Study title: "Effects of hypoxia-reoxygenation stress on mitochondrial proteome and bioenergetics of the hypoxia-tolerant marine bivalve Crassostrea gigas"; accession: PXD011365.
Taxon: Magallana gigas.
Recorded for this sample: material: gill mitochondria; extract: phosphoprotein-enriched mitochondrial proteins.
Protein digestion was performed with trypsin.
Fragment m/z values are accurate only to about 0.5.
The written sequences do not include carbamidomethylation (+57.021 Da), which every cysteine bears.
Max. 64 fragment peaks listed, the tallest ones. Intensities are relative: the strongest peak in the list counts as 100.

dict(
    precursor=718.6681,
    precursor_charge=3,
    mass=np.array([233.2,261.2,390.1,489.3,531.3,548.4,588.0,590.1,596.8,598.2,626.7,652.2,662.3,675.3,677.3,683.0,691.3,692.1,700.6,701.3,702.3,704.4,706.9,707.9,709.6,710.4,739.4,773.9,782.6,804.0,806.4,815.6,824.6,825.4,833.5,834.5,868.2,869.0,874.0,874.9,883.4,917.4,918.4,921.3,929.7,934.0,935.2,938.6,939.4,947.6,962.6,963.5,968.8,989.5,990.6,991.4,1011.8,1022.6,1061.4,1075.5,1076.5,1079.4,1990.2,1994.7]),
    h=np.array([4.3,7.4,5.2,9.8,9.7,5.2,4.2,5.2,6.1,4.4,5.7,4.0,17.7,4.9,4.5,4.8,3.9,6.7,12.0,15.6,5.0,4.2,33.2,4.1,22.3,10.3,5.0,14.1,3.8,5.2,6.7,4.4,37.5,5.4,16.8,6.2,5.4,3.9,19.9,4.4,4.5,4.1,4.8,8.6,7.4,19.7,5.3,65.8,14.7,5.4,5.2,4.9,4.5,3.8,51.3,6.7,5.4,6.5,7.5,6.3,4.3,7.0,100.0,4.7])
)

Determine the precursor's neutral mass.
From (m/z − 1.00728) × 3 we get 2152.982 Da.

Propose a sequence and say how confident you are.
1. LFEVTEDQLGTDEEEMIR (near certain, 99%)

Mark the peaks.
938.6 -> y16-H2O++, 990.6 -> b17++, 824.6 -> y14-H2O++, 709.6 -> y12-H2O++, 874.0 -> y15-H2O++, 934.0 -> b16++, 833.5 -> y14++, 701.3 -> b6-H2O, 773.9 -> y13-H2O++, 489.3 -> b4, 531.3 -> y4-NH3 or y9-H2O++, 921.3 -> y7, 1061.4 -> y9-H2O, 261.2 -> b2, 1079.4 -> y9, 806.4 -> y6, 1022.6 -> y8, 1075.5 -> b9, 596.8 -> y10++, 947.6 -> y16++, 548.4 -> y4, 804.0 -> b14++, 590.1 -> b5, 390.1 -> b3, 962.6 -> b8, 702.3 -> b6-H2O isotope, 739.4 -> b13++, 677.3 -> y5, 1076.5 -> b9 isotope, 233.2 -> a2

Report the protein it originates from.
Annexin (CGI_10019493, K1RTF1), residues 457 to 474 (not unique: other genes encoding it, 4).

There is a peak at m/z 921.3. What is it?
m/z 921.3, ion y7, the last 7 residues (DEEEMIR), charge 1+.